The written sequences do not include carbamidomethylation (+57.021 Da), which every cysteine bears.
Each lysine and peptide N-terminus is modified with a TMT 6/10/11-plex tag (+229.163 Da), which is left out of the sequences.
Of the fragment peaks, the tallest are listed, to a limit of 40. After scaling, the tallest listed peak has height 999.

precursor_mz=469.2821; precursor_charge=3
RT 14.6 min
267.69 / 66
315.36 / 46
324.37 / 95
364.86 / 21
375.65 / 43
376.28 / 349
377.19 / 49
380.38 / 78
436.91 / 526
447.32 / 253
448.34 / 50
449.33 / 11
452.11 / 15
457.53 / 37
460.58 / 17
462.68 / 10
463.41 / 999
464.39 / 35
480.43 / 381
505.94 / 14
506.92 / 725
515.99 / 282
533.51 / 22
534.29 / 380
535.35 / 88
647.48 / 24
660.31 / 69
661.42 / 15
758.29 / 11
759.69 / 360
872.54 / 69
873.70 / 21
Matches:
1. VDSEVLSAK (confidence 99%)
Formula: C56[13C]8H110N12[15N]2O20
Protein: MMS19 nucleotide excision repair protein homolog (MMS19, Q96T76)
Neutral mass: 1404.824 Da
Order not fixed by the main ion series: V1-E4
Assignments:
ion	m/z
y3^2	267.69
y4-H2O^2	315.36
y4^2	324.37
y5-H2O^2	364.86
y1	376.28
y1 M+1	377.19
b5^2	380.38
b6^2	436.91
y2	447.32
y2 M+1	448.34
precursor-H2O^3	463.41
b7^2	480.43
b8-H2O^2	506.92
b8^2	515.99
y3	534.29
y3 M+1	535.35
y4	647.48
b4	660.31
b4 M+1	661.42
b6	872.54
b6 M+1	873.70

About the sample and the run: Sample from Homo sapiens. Sample conditions: material: cell line lysate. Cleaved with trypsin. Fragmentation: CID; instrument: Orbitrap Fusion. Expect fragment mass errors of up to 0.5 m/z.